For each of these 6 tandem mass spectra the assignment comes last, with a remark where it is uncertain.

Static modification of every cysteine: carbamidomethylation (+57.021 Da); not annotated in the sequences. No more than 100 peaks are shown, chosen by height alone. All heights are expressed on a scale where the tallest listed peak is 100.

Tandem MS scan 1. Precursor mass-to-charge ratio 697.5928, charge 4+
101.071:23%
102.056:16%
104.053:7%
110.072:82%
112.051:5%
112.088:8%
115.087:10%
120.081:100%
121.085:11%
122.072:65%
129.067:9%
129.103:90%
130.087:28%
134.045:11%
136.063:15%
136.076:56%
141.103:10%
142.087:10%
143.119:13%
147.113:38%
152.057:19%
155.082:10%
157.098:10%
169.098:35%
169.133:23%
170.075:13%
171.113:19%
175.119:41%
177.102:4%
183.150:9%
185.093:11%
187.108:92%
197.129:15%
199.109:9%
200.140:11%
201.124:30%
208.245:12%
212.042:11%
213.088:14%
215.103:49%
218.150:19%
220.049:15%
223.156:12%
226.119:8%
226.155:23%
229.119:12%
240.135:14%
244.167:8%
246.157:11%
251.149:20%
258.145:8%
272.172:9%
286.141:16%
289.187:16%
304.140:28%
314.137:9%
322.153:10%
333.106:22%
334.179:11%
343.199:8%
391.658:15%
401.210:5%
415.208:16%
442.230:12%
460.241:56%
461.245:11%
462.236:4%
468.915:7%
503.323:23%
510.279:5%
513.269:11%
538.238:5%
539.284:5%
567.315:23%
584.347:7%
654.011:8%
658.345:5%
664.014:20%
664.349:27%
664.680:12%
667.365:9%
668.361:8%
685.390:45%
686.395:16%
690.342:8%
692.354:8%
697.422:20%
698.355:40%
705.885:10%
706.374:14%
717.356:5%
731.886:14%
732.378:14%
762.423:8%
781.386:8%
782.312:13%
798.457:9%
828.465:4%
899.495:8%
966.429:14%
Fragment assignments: 129.103 = y1-H2O, 110.072 = immonium H, 460.241 = y4, 685.390 = y6, 147.113 = y1, 304.140 = b3-H3PO4, 130.087 = y1-NH3, 101.071 = immonium Q, 686.395 = y6 isotope, 102.056 = immonium E, 442.230 = y4-H2O, 461.245 = y4 isotope, 258.145 = y2-H2O, 343.199 = y6^2+, 692.354 = y13-H2O^2+
Interpretation: S[Phospho]PHLAAQNGHPVPTSSAEQLPKPSEK, 40%; alternatively SPHLAAQNGHPVPTSS[Phospho]AEQLPKPSEK, 5%; alternatively SPHLAAQNGHPVPT[Phospho]SSAEQLPKPSEK, 5%; alternatively anything else, 50%
Observed mass: 2786.342 Da

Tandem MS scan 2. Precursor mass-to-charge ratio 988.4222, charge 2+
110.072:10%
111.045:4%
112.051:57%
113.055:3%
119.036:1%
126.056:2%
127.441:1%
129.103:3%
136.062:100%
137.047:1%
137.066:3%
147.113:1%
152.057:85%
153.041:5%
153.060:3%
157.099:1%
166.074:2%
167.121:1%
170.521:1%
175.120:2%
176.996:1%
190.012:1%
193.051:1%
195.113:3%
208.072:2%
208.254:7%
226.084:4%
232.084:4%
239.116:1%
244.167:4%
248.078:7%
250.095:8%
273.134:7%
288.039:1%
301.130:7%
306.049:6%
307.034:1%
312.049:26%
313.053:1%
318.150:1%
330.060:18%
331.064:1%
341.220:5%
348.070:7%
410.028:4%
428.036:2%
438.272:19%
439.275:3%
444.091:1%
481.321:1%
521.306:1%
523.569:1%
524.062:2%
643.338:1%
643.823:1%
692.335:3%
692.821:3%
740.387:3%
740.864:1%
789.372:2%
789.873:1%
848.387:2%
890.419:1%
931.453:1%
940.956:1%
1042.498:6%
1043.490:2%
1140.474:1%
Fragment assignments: 438.272 = y4, 110.072 = immonium H, 273.134 = a2, 301.130 = b2, 341.220 = y3, 244.167 = y2, 129.103 = y1-H2O, 439.275 = y4 isotope, 789.372 = y16-H3PO4^2+, 147.113 = y1, 521.306 = y5-H3PO4, 789.873 = y16-H3PO4^2+ isotope
Interpretation: HYPPPPQS[Phospho]AGSSAT[Phospho]PPPK, 45%; alternatively HYPPPPQSAGS[Phospho]SAT[Phospho]PPPK, 15%; alternatively HYPPPPQSAGSS[Phospho]AT[Phospho]PPPK, 15%; alternatively HYPPPPQS[Phospho]AGSS[Phospho]ATPPPK, 5%; alternatively anything else, 20%
Protein's organism: Neurospora crassa; Observed mass: 1974.830 Da

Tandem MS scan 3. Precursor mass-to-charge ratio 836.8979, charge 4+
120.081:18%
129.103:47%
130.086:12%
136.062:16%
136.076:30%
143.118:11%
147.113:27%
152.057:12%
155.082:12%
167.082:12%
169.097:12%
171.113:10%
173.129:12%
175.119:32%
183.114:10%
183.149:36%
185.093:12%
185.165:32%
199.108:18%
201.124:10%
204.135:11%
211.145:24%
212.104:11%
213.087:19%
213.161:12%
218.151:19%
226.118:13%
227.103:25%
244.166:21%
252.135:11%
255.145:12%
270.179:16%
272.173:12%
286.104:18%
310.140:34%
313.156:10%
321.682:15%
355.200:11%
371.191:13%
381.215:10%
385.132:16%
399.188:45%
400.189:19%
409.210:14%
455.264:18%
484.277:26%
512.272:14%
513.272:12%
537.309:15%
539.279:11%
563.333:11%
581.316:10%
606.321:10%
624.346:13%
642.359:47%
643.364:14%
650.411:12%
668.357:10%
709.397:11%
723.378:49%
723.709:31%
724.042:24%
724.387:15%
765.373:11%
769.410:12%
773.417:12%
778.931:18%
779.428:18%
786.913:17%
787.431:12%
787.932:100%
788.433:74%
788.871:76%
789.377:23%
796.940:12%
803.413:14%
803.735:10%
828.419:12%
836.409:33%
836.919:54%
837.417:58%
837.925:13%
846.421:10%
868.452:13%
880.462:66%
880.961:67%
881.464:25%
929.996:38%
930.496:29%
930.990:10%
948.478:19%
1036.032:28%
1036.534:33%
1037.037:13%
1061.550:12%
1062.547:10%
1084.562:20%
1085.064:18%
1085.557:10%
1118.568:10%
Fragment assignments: 880.961 = y17^2+ isotope, 880.462 = y17^2+, 723.378 = y21^3+, 642.359 = y6, 929.996 = y18^2+, 310.140 = internal PPD, 1036.534 = y20^2+ isotope, 175.119 = y1, 723.709 = y21^3+ isotope, 930.496 = y18^2+ isotope, 1036.032 = y20^2+, 881.464 = y17^2+ 2nd isotope, 724.042 = y21^3+ 2nd isotope, 1084.562 = y21^2+, 1085.064 = y21^2+ isotope, 321.682 = y6^2+, 537.309 = b6-H2O, 409.210 = internal PPDV, 643.364 = y6 isotope, 371.191 = internal PSSV, 868.452 = y8, 1037.037 = y20^2+ 2nd isotope, 272.173 = y2, 173.129 = a2, 255.145 = y2-NH3, 355.200 = internal ISGP, 930.990 = y18^2+ 2nd isotope, 1085.557 = y21^2+ 2nd isotope, 201.124 = b2, 183.114 = b2-H2O
Interpretation: SISGPIS[Phospho]PGDDAPPDVPNTRPPAASPEPSSVPR, 50%; alternatively SIS[Phospho]GPISPGDDAPPDVPNTRPPAASPEPSSVPR, 30%; alternatively S[Phospho]ISGPISPGDDAPPDVPNTRPPAASPEPSSVPR, 10%
Protein's organism: Neurospora crassa; Observed mass: 3343.562 Da

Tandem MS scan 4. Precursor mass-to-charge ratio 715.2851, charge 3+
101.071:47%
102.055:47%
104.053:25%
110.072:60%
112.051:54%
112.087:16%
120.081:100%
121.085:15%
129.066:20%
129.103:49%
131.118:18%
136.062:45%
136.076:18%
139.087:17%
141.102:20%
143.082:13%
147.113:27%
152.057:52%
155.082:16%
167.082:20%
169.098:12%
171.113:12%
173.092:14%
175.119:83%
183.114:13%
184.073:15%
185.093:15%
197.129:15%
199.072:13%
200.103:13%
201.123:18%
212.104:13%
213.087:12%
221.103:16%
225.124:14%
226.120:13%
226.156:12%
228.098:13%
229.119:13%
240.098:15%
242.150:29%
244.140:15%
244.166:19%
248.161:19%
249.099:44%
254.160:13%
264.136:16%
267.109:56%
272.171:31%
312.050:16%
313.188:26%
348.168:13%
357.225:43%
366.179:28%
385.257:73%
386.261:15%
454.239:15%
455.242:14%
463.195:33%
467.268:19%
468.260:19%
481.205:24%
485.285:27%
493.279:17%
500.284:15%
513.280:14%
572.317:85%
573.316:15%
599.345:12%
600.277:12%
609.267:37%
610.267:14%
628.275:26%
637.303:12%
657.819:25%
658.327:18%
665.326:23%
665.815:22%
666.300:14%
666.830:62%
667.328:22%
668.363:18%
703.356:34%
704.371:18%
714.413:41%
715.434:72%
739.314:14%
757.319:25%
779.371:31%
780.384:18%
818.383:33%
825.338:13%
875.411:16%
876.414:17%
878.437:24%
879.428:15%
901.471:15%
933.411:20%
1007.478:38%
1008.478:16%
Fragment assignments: 120.081 = immonium F, 572.317 = y5-H3PO4, 175.119 = y1, 110.072 = immonium H, 267.109 = b2, 101.071 = immonium Q, 102.055 = a1, 249.099 = b2-H2O, 357.225 = y3-H3PO4, 703.356 = y6-H3PO4, 818.383 = y7-H3PO4, 463.195 = b4-H2O, 366.179 = b3, 485.285 = y4-H3PO4, 628.275 = b5, 104.053 = immonium M, 757.319 = b6, 481.205 = b4, 933.411 = y8-H3PO4, 112.087 = immonium R-NH3, 573.316 = y5-H3PO4 isotope, 121.085 = immonium F isotope, 244.140 = y2-H3PO4, 739.314 = b6-H2O, 348.168 = b3-H2O, 600.277 = a5
Interpretation: EHVDFEQNNDDMSQIS[Phospho]R, 98%
Formula: C83H127N26O37PS; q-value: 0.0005; Protein's organism: Neurospora crassa; Observed mass: 2142.833 Da

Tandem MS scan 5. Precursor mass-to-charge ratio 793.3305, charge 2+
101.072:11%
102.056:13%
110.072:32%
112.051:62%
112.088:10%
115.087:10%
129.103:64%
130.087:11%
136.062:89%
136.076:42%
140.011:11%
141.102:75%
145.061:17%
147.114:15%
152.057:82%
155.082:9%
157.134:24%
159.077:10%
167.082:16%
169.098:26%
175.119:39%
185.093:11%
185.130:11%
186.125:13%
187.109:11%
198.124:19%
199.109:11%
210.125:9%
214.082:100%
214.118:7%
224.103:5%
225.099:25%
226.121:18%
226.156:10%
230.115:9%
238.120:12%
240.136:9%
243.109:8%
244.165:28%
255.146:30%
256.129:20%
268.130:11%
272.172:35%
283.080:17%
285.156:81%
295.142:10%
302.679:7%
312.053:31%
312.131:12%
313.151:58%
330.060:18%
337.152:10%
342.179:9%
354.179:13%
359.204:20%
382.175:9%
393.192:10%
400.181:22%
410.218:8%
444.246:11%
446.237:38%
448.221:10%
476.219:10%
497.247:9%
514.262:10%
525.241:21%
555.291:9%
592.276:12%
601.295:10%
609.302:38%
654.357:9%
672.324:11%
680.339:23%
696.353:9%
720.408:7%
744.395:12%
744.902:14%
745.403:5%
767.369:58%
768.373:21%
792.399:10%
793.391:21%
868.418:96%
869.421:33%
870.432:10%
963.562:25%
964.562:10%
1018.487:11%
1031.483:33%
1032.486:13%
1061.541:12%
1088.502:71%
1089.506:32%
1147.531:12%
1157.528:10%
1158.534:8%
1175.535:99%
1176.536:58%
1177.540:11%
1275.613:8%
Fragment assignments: 214.082 = b3-H3PO4, 1175.535 = y11, 868.418 = y8, 1088.502 = y10, 313.151 = b4-H3PO4, 767.369 = y7, 1176.536 = y11 isotope, 136.076 = immonium Y, 175.119 = y1, 446.237 = y4, 609.302 = y5, 272.172 = y2, 1031.483 = y9, 869.421 = y8 isotope, 1089.506 = y10 isotope, 255.146 = y2-NH3, 169.098 = internal VS-H2O, 680.339 = y6, 400.181 = b5-H3PO4, 768.373 = y7 isotope, 359.204 = y3, 145.061 = b2, 167.082 = internal SP-H2O, 1032.486 = y9 isotope, 592.276 = y5-NH3, 187.109 = internal VS, 185.093 = internal SP, 1177.540 = y11 2nd isotope, 112.088 = immonium R-NH3, 1157.528 = y11-H2O, 159.077 = internal SA, 870.432 = y8 2nd isotope, 342.179 = y3-NH3, 1158.534 = y11-H2O isotope
Interpretation: SGS[Phospho]VSGYTSAYSSPR, 95%
Formula: C63H97N18O28P; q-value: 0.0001; Protein's organism: Neurospora crassa; Observed mass: 1584.646 Da

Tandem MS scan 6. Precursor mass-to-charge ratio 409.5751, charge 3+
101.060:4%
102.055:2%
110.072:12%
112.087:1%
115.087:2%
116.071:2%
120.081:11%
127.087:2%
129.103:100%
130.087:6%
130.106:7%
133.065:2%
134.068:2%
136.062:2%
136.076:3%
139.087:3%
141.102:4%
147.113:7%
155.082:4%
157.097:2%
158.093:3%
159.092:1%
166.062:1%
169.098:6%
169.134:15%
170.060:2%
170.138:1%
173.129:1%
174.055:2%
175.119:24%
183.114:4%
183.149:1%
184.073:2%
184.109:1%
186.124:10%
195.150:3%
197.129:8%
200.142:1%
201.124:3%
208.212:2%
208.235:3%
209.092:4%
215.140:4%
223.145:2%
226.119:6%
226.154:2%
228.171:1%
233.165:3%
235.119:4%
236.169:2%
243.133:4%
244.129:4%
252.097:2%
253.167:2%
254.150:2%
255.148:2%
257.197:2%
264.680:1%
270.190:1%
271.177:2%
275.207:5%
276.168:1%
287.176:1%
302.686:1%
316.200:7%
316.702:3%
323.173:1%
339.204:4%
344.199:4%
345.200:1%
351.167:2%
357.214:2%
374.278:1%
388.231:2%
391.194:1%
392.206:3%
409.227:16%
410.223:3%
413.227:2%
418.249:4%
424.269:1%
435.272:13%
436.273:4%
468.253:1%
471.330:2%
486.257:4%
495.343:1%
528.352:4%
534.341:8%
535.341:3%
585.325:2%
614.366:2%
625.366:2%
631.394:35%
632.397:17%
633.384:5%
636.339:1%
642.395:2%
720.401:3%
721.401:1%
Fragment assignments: 129.103 = y1-H2O, 147.113 = y1, 130.106 = y1-H2O isotope, 130.087 = y1-NH3, 226.119 = b2-H2O, 275.207 = y2, 528.352 = y5, 235.119 = b4-NH3^2+, 486.257 = b4, 244.129 = b2, 339.204 = b3-H2O, 642.395 = y6, 357.214 = b3, 625.366 = y6-NH3, 236.169 = y4^2+, 471.330 = y4, 102.055 = immonium E, 585.325 = b5, 257.197 = y2-H2O, 374.278 = y3, 264.680 = y5^2+
Interpretation: DKLEVNGPVKK, 90%
Formula: C54H95N15O17; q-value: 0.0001; Protein's organism: Neurospora crassa; Observed mass: 1225.703 Da

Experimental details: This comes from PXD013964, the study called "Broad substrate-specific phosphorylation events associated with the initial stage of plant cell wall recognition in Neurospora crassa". Sample: Neurospora crassa. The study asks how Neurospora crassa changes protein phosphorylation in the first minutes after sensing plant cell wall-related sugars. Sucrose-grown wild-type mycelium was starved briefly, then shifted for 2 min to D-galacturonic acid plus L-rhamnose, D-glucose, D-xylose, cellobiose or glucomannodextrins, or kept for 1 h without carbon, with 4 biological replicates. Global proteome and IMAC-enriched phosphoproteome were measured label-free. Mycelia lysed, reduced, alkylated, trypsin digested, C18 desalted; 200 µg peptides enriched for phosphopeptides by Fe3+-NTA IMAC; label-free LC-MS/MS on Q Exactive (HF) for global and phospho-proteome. Enzyme: trypsin.